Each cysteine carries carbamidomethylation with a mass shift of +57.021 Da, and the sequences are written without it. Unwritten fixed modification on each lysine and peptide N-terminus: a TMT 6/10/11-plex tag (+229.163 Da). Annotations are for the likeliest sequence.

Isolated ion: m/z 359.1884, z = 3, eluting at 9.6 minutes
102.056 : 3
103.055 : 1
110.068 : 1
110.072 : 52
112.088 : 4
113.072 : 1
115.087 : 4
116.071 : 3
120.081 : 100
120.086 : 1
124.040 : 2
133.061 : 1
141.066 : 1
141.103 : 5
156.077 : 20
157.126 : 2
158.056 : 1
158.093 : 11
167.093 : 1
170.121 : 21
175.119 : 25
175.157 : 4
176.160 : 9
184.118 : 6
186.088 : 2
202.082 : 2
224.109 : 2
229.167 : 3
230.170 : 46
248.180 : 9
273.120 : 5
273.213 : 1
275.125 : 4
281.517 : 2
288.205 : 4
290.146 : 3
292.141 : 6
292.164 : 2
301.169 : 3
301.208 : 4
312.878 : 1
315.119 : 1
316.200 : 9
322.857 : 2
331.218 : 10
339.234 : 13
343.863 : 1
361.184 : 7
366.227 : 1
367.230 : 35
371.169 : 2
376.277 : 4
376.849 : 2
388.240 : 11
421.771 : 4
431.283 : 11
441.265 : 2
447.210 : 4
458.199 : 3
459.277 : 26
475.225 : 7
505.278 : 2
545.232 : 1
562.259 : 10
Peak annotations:
110.07: imm(H)
112.09: imm(R-NH3)
120.08: imm(F)
158.09: y1-NH3
175.12: y1
184.12: b1^2
186.09: int. NA
202.08: int. SN
230.17: tag ion
273.12: y2-NH3
290.15: y2
292.16: b3-H2O^2
301.17: b3^2
339.23: a1
361.18: y3
367.23: b1
458.20: y4-NH3
475.23: y4
545.23: y5-NH3
562.26: y5
Sequences that fit:
- HFSNADR 99%
Mods: only the fixed ones | Chemical formula: C43[13C]4H71N14[15N]O14 | Backbone bonds with an ion: 6 of 6 | Protein: Chromodomain-helicase-DNA-binding protein 2 (CHD2, O14647) | Organism: Homo sapiens | Measured neutral mass: 1074.543 Da | Residues the ladder does not order: none

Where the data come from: The material is from Homo sapiens. The sample: strain: A549; material: cells; time: 3 days after transfection; medium: DMEM with 10% fetal calf serum; mixed conditions: siControl and siKMT9alpha knock-down, 4 replicates each. Proteolysis was carried out with trypsin. MS2 spectra: HCD, acquired on Q Exactive.